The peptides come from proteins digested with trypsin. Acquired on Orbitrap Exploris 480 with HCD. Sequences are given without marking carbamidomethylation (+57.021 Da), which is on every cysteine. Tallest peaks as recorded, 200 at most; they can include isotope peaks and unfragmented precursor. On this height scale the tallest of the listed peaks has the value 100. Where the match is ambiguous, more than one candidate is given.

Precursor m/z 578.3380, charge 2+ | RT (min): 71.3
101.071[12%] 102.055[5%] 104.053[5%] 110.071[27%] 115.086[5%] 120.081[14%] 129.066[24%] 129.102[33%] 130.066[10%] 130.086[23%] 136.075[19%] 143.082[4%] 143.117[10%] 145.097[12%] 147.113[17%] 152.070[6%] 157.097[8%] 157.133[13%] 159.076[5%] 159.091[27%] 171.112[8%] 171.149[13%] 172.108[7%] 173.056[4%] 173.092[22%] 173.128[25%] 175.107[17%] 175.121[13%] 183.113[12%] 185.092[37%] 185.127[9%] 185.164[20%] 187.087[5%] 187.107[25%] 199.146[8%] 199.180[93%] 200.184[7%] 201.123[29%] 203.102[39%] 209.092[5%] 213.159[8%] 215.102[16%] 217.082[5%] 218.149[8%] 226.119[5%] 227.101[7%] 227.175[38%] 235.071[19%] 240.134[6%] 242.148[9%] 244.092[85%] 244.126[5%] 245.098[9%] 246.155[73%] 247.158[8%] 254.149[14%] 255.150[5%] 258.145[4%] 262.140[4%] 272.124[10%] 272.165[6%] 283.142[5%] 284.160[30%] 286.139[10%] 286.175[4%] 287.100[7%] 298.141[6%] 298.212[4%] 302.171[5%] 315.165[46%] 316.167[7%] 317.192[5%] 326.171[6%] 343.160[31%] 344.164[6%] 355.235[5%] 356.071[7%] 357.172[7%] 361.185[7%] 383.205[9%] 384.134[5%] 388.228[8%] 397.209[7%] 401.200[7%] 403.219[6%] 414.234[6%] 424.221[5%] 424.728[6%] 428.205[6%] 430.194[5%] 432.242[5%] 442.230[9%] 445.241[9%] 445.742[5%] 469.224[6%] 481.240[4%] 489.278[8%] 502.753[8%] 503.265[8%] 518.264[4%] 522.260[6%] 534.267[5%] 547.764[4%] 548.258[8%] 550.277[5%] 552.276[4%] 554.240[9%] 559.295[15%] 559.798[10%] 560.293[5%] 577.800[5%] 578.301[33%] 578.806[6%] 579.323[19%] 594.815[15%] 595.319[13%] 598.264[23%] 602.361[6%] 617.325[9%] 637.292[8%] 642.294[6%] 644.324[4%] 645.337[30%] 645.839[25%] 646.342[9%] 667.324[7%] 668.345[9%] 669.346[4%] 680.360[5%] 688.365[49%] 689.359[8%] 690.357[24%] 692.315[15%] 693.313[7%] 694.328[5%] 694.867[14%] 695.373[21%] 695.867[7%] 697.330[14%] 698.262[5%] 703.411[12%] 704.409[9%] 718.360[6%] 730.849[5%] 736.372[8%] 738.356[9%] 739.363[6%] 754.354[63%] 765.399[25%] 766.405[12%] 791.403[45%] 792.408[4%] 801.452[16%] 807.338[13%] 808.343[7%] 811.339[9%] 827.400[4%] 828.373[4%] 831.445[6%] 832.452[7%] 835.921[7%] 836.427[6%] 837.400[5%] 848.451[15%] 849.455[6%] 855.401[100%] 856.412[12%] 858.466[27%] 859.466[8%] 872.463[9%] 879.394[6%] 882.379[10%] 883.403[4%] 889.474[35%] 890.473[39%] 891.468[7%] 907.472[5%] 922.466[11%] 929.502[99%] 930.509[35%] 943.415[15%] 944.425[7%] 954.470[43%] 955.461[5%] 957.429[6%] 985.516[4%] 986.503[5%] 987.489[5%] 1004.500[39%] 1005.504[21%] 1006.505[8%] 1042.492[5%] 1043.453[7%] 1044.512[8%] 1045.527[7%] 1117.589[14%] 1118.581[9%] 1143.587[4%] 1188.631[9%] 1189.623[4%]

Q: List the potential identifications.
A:
* LIAGIANAAVDK: almost certain, 99%

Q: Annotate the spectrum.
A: y_10 929.502, a_2 199.180, y_7 688.365, b_2 227.175, y_10 M+1 930.509, y_1-H2O 129.102, y_9 858.466, y_1-NH3 130.086, y_1 147.113, y_8 801.452, y_6 617.325, y_9 M+1 859.466, a_2 M+1 200.184, y_4-H2O 414.234, y_2-H2O 244.126, y_4 432.242, b_4 355.235, y_2 262.140, b_3 298.212
Likely co-fragmented peptide: MDHVAIAWDGSCAAAR [z=3] - y_1 175.121, y_2 246.155, y_3 317.192, b_3 384.134, y_4 388.228, y_5 548.258, b_5 554.240, b_6 667.324, y_7 692.315, b_7 738.356, y_8 807.338